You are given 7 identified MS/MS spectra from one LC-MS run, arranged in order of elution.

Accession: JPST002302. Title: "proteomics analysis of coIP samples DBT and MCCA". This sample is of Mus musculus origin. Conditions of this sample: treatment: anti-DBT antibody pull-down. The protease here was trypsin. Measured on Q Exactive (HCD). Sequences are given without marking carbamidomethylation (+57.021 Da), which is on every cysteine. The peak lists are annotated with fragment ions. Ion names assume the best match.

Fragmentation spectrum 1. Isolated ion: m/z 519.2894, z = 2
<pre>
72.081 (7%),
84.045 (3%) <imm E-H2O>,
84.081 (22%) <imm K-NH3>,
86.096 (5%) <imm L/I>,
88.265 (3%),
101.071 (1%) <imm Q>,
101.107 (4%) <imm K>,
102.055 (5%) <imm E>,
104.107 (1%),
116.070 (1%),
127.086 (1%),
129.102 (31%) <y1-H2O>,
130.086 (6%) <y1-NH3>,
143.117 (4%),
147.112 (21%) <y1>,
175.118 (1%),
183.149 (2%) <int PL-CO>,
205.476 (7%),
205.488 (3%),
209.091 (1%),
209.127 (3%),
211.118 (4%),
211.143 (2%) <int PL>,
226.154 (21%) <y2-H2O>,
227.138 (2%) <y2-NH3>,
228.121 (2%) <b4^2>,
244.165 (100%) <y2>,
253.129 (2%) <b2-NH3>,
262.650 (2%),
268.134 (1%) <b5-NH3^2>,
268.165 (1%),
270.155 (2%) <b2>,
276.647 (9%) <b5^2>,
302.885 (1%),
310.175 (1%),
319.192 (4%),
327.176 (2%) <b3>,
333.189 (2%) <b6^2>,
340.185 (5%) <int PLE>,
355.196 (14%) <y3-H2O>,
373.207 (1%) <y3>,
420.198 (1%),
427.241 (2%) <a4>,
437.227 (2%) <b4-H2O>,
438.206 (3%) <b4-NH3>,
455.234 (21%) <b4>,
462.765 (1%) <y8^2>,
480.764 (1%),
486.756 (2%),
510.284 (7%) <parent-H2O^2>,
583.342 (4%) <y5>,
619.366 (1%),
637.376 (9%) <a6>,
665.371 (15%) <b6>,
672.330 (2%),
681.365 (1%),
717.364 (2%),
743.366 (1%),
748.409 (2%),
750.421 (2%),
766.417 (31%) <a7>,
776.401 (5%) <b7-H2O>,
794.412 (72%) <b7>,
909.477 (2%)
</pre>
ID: (+42.01)-ARGQPLEPK
Reliability: probable
Runners-up: -
Bonds covered: 8 of 8 | Order not shown by the fragments: none

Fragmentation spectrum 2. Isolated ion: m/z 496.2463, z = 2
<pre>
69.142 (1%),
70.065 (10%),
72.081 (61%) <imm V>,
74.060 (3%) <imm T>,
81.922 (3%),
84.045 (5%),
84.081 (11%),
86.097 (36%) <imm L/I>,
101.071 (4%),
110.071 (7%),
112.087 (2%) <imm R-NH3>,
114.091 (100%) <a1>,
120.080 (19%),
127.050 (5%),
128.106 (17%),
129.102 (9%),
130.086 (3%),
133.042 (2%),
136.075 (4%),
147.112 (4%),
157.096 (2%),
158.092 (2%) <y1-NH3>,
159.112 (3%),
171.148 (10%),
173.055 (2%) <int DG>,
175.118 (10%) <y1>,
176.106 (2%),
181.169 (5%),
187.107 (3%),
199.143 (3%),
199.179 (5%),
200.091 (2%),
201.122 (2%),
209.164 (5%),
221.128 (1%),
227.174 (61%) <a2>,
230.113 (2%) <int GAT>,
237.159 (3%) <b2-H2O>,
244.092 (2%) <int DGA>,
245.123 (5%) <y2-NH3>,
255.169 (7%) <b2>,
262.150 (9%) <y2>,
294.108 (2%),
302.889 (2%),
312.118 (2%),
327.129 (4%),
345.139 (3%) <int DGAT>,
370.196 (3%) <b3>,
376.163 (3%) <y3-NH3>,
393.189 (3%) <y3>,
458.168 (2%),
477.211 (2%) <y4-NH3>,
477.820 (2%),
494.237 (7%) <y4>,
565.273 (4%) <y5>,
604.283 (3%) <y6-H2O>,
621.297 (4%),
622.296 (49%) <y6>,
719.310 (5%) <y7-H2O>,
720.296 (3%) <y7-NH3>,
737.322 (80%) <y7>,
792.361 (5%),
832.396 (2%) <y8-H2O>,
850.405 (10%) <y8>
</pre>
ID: (+42.01)-VIDGATMSR
Reliability: probable
Runners-up: -
Bonds covered: 8 of 8 | Protein's organism: Mus musculus | Order not shown by the fragments: none

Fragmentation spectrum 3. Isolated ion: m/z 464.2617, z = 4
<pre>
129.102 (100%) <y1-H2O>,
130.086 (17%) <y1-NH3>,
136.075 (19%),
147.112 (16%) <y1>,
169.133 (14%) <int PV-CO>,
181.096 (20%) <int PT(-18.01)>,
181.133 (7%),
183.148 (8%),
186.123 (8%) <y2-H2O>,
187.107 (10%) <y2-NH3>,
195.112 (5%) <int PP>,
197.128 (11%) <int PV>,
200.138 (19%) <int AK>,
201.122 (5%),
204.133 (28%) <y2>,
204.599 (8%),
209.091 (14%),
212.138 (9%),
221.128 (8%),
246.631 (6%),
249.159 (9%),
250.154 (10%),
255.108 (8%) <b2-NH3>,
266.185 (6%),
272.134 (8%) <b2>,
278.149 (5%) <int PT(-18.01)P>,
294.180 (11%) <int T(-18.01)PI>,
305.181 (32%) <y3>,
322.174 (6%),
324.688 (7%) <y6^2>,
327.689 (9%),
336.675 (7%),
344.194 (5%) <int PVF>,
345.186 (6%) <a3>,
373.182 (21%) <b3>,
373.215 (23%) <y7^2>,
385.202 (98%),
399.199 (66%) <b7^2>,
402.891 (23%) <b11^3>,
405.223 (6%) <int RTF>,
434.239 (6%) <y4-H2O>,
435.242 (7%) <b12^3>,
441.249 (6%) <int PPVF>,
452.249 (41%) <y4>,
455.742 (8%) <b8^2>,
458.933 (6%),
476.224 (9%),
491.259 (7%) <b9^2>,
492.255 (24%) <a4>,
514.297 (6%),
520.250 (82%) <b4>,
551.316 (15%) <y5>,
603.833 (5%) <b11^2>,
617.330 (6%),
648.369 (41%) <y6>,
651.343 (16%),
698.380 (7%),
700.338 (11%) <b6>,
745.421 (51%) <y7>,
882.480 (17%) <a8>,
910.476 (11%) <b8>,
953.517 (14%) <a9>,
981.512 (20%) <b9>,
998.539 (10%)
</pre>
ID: DRTFPT(-18.01)PIAKPPVFTGK
Reliability: probable
Runners-up: -
Bonds covered: 14 of 16 | Protein's organism: Mus musculus | Order not shown by the fragments: D1-R2, P5-T6

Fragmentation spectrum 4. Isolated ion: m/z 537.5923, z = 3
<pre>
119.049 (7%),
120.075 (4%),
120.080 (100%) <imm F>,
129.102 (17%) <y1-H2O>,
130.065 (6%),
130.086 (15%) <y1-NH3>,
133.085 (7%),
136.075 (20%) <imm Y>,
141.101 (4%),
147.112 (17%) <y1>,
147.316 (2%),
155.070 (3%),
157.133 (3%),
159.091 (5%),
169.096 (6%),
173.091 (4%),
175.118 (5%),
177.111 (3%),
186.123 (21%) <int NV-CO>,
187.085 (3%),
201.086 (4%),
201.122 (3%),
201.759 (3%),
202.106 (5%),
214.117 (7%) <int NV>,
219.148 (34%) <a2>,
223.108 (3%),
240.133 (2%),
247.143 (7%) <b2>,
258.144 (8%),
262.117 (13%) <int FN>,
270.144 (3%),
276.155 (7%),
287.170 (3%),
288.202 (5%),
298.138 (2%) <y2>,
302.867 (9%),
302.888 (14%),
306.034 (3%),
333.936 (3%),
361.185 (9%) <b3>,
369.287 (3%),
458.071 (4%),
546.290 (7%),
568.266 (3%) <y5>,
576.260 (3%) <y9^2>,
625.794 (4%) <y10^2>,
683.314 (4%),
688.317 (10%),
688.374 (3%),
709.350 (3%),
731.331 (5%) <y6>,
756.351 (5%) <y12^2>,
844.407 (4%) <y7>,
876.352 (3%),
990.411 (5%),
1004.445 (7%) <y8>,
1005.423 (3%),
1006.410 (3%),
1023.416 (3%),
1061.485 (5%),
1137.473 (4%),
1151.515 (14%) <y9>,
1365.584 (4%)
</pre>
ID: VFNVFCLYGNVEK with a sodium ion in place of a proton (+21.982 Da); the site is not settled
Reliability: probable
Runners-up: -
Protein's organism: Mus musculus

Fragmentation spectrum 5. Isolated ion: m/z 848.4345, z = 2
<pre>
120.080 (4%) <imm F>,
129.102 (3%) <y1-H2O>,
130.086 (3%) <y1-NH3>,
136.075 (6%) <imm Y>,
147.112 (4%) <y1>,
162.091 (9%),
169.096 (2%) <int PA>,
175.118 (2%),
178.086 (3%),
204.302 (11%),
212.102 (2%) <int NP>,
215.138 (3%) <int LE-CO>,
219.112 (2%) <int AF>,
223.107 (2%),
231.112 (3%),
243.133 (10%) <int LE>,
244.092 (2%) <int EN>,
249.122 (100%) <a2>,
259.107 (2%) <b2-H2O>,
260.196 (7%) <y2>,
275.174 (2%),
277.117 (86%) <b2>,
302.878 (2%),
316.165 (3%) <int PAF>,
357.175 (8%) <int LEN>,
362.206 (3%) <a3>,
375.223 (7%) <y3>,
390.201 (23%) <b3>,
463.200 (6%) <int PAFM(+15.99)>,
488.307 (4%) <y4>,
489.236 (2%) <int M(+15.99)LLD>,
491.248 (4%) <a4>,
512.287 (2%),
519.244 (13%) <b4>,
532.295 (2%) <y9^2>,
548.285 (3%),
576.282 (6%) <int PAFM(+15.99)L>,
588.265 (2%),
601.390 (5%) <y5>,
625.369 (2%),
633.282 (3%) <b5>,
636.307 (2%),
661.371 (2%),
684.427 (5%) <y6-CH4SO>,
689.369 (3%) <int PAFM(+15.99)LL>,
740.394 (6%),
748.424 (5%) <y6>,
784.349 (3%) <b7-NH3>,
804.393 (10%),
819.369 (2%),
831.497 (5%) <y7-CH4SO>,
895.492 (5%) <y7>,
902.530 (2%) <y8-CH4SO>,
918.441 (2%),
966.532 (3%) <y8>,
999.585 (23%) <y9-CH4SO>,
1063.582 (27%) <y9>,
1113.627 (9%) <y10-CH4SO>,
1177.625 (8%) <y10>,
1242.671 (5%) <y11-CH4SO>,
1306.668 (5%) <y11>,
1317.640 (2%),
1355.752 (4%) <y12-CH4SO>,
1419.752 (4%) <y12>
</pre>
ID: (+26.02)-SYLENPAFM(+15.99)LLDLK
Reliability: probable
Runners-up: -
Bonds covered: 12 of 13 | Protein's organism: Mus musculus | Order not shown by the fragments: S1-Y2

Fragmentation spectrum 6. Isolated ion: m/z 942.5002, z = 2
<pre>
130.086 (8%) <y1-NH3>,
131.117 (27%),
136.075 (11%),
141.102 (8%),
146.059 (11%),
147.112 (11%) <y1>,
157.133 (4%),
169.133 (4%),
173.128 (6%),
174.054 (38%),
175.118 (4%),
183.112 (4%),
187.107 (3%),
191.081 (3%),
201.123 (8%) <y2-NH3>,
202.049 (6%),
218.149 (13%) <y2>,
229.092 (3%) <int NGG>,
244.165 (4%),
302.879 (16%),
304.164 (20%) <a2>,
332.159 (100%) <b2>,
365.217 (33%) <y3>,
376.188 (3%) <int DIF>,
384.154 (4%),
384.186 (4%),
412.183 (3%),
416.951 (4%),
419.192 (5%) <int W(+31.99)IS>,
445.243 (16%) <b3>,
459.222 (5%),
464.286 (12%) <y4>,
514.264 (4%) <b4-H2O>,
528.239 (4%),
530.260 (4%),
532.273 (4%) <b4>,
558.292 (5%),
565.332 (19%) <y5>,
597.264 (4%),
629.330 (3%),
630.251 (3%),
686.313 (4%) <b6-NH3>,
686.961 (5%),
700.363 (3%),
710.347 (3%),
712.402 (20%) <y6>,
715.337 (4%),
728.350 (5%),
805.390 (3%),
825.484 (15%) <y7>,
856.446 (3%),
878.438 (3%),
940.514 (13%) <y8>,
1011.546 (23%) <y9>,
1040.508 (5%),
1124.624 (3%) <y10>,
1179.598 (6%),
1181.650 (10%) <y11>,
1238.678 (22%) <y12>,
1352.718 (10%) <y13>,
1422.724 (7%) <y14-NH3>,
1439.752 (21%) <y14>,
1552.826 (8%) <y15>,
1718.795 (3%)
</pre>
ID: IW(+31.99)ISNGGLADIFTVFAK
Reliability: probable
Runners-up: -
Bonds covered: 15 of 16 | Protein's organism: Mus musculus | Order not shown by the fragments: I1-W2

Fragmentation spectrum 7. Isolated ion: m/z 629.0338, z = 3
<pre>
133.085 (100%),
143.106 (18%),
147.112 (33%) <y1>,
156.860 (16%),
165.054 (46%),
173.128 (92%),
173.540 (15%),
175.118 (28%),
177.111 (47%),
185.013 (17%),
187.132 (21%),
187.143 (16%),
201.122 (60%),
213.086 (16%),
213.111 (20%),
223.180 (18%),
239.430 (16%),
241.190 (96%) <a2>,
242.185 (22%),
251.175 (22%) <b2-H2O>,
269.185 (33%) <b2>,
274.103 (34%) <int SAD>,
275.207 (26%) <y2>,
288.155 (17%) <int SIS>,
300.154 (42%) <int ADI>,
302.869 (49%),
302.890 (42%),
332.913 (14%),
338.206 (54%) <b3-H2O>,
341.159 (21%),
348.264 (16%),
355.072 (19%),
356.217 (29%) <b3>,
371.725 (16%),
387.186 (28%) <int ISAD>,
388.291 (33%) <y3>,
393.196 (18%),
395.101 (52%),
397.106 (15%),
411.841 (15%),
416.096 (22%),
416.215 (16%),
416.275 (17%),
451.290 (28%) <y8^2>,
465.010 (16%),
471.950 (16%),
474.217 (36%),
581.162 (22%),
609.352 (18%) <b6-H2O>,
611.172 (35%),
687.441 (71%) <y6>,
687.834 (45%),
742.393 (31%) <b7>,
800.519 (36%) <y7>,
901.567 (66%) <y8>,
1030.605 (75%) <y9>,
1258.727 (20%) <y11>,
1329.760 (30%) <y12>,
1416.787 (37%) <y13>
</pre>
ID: (+42.01)-ILSISADIETIGEILKK
Reliability: probable
Runners-up: -
Bonds covered: 13 of 16 | Protein's organism: Mus musculus | Order not shown by the fragments: I1-L2, G12-I14